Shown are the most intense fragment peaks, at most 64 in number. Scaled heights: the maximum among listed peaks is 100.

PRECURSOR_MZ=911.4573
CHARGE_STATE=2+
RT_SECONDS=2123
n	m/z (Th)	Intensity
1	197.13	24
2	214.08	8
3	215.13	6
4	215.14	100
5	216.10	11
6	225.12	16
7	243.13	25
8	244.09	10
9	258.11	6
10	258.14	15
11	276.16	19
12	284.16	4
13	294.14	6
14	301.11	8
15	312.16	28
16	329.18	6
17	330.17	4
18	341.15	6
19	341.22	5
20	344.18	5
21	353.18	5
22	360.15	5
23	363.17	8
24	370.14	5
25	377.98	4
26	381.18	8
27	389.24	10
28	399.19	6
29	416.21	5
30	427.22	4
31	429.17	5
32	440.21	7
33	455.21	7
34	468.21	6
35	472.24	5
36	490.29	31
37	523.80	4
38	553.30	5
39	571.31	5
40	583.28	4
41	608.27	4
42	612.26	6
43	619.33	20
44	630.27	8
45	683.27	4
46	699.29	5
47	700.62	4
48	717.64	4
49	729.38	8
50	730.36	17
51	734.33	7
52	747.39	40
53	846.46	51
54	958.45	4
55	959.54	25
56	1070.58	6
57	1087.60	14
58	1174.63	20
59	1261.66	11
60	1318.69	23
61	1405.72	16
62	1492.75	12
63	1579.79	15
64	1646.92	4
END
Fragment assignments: 276.16: y2; 389.24: y3; 490.29: y4; 619.33: y5; 747.39: y6; 846.46: y7; 959.54: y8; 1087.60: y9; 1174.63: y10; 1261.66: y11; 1318.69: y12; 1405.72: y13; 1492.75: y14; 1579.79: y15; 243.13: b2; 330.17: b3; 258.14: y2-H2O; 729.38: y6-H2O; 730.36: y6-NH3; 1070.58: y9-NH3; 225.12: b2-H2O; 312.16: b3-H2O; 399.19: b4-H2O; 630.27: b7-H2O; 958.45: b10-H2O; 215.14: a2; 216.10: int(SQ); 258.11: int(QE); 329.18: int(SQI); 341.22: int(QIV); 344.18: int(ETI); 360.15: int(GSSQ); 416.21: int(SSQI); 472.24: int(QETI)
Best hit: EISSSGSSQIVQETIEK
P(correct): 0.99
Calculated monoisotopic mass: 1820.9004 Da
Explained intensity: 76%
Cleavages seen: 14 of 16
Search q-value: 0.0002
Source protein: Chlorophyllide reductase subunit Z (bchZ, Q8KAN1)
Observed mass: 1820.900 Da
Residues the ladder does not order: E1-I2, E16-K17

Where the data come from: Organism of origin: Chlorobaculum tepidum TLS. Sample details: material: extracellular sulfur globules; time: 20 hours post incubation. The protease here was trypsin. Fragmented using HCD.